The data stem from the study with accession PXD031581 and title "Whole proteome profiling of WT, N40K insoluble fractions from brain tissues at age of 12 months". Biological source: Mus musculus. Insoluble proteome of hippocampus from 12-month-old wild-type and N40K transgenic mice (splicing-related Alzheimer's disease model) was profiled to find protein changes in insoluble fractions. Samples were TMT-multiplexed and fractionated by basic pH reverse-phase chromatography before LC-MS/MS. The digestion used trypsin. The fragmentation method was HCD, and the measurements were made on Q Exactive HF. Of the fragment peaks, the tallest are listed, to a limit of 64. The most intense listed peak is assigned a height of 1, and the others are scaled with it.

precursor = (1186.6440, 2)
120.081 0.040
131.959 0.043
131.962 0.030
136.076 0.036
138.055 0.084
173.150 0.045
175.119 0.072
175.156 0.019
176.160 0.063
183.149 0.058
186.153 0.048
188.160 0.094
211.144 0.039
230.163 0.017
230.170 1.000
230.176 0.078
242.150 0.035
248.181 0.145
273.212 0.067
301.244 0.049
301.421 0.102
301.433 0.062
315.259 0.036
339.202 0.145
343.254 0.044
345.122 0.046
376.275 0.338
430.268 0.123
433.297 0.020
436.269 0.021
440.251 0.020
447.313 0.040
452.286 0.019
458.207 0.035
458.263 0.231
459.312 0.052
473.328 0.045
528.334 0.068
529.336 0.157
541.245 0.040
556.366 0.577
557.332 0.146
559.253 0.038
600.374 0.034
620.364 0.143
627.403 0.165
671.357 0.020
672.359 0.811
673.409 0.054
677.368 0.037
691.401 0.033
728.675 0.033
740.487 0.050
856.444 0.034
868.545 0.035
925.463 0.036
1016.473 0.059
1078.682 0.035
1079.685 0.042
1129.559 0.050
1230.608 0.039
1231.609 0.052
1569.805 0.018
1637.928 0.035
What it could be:
1) (tmt)-PMVDPSC(cam)ITPIQLAPM(ox)K(tmt): 80%
2) (tmt)-PMVDPSC(cam)ITPIQLAP(ox)MK(tmt): 20%
Taxon: Mus musculus | Measured neutral mass: 2371.273 Da
Peaks accounted for (first sequence):
230.170	whole tag
339.202	internal-PIQ
345.122	internal-PSC(cam)
376.275	y1
430.268	a2
440.251	b2-H2O
452.286	internal-PIQL
458.207	internal-PSC(cam)I
458.263	b2
459.312	y2-CH4SO
529.336	a3
556.366	y3-CH4SO
557.332	b3
559.253	internal-PSC(cam)IT
620.364	y3
627.403	y4-CH4SO
672.359	b4
691.401	y4
740.487	y5-CH4SO
856.444	b6
868.545	y6-CH4SO
1016.473	b7
1078.682	y8-CH4SO
1079.685	y8-CH4SO iso1
1129.559	b8
1230.608	b9
1231.609	b9 iso1